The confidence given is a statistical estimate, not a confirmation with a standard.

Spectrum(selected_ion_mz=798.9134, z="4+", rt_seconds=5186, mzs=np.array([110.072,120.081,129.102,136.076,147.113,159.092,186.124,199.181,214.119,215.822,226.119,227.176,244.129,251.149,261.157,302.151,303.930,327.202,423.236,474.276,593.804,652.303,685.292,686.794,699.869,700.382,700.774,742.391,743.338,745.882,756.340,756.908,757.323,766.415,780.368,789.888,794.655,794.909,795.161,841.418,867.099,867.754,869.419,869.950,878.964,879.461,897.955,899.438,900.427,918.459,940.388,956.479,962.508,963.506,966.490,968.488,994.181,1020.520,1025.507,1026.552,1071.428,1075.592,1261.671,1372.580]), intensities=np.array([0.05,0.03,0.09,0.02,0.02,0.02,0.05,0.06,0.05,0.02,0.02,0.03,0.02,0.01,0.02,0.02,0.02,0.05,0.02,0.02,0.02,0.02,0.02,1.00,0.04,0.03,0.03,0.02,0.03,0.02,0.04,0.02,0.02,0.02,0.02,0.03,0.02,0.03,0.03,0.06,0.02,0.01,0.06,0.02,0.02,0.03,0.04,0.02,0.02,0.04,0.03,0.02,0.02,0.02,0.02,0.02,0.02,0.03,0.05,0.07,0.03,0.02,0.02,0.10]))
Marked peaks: 147.113 y1 +K, 261.157 y2 +N, 685.292 y5 +TC(cam)Y, 756.340 y6 +A, 869.419 y7 +L, 968.488 y8 +V, 1025.507 y9 +G, 841.418 y16++, 897.955 y17++ +I, 966.490 y18++ +H, 918.459 y25+++, 214.119 b2 +NV, 327.202 b3 +L, 962.508 b9, 1075.592 b10 +I, 1261.671 b11 +W, 699.869 b12++ +H, 878.964 b16++, 1020.520 b19++ +PAD, 742.391 b21+++ +KG, 129.102 y1-H2O, 244.129 y2-NH3, 869.950 b16-H2O++, 186.124 a2, 794.655 p-NH3++++, 110.072 Imm-H, 136.076 Imm-Y, 159.092 Imm-W, 794.909 p-NH3++++ isotope, 795.161 p-NH3++++ 2nd isotope, 879.461 b16++ isotope
Proposed peptide: NVLLHQAGEIWHISASPADKGVLATC(cam)YNK, firm
Modified residues: carbamidomethylation on C26
Formula: C142H222N40O42S
Calculated mass: 3191.6186 Da
Precursor error: +1.8 ppm
Intensity explained: 35%
Bonds covered: 17 of 28
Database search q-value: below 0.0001
Order not shown by the fragments: N1-V2, H5-E9, S14-S16, P17-D19, T25-Y27
Likely interfering peptide: IIPGFMC(cam)QGGDFTR [z=2] - 227.176 b2, 423.236 y3, 652.303 y6, 780.368 y7, 1372.580 y12

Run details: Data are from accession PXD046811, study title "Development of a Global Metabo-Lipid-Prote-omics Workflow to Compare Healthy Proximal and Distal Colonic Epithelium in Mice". This sample is of Mus musculus origin. Recorded for this sample: genotype: wild type; health: healthy. The sample was digested using trypsin. Note that the data were acquired on Q Exactive HF-X with HCD fragmentation.